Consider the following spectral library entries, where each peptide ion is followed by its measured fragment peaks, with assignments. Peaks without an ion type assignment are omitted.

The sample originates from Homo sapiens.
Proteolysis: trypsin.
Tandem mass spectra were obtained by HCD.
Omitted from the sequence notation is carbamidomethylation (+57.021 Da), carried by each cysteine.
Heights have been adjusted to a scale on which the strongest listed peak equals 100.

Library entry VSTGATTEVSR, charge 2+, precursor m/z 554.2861
84.045 46 immonium E-H2O
102.055 33 immonium E
159.113 50 a2+
169.097 16 b2-H2O+
175.119 63 y1+
187.108 41 b2+
262.151 16 y2+
361.220 24 y3+
452.230 30 y9-H2O++
490.264 22 y4+
591.310 52 y5+
692.357 100 y6+
763.391 40 y7+
820.414 92 y8+
921.463 63 y9+
1008.497 35 y10+
Confidence: 99%

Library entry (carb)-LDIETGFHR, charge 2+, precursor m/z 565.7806
201.123 17 internal DI-CO
215.139 6 internal IE-CO
229.118 18 internal DI
243.133 9 internal IE
272.123 40 b2+
312.178 10 y2+
357.213 12 a3+
364.676 7 y6-H2O++
385.207 15 b3+
430.223 12 y7++
459.246 6 y3+
487.738 8 y8++
516.266 33 y4+
617.312 78 y5+
728.344 14 y6-H2O+
746.356 100 y6+
859.439 29 y7+
974.465 48 y8+
Confidence: 99%

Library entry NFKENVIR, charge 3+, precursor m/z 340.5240
120.080 30 immonium F
158.092 5 y1-NH3+
175.118 60 y1+
226.081 5 internal EN-H2O
234.121 6 a2+
244.091 5 internal EN
271.175 9 y2-NH3+
288.201 100 y2+
371.214 8 y6-NH3++
379.728 9 y6++
387.269 15 y3+
484.283 4 y4-NH3+
501.311 15 y4+
612.345 4 y5-H2O+
613.330 7 y5-NH3+
630.354 31 y5+
Confidence: 99%